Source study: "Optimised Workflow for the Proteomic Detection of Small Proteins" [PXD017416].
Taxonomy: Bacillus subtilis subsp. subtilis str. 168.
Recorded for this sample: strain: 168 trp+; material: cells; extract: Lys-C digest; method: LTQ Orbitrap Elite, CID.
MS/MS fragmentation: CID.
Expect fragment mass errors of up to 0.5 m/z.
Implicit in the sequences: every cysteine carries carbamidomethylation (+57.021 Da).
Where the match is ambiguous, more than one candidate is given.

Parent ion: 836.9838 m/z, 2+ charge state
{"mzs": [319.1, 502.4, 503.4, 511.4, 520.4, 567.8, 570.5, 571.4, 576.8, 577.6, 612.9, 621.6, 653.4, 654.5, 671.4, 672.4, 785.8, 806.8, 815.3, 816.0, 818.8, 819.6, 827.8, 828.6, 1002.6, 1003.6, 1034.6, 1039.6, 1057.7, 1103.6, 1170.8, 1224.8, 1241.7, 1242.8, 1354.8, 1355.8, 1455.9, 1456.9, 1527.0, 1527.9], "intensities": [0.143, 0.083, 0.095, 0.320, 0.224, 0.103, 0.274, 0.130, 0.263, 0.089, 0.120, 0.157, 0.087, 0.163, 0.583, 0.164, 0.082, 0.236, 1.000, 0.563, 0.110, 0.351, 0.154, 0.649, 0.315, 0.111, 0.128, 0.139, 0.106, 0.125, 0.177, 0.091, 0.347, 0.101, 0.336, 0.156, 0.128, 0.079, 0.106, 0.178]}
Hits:
1) [Carbamyl]-RVSALTPSTTLAITAK (about even)
Neutral mass: 1671.953 Da
Peak assignments: 671.4 -> b6, 1241.7 -> b12, 1354.8 -> b13, 1002.6 -> y10, 570.5 -> b5, 1170.8 -> b11, 672.4 -> b6 13C, 654.5 -> b6-NH3, 621.6 -> b12(2+), 1355.8 -> b13 13C, 827.8 -> p-H2O(2+), 1039.6 -> b10-H2O, 571.4 -> b5 13C, 1455.9 -> b14 or y15-H2O, 1103.6 -> y11, 1003.6 -> y10 13C, 1057.7 -> b10, 1527.0 -> b15, 1242.8 -> b12 13C, 503.4 -> y5, 1224.8 -> b12-NH3, 653.4 -> b6-H2O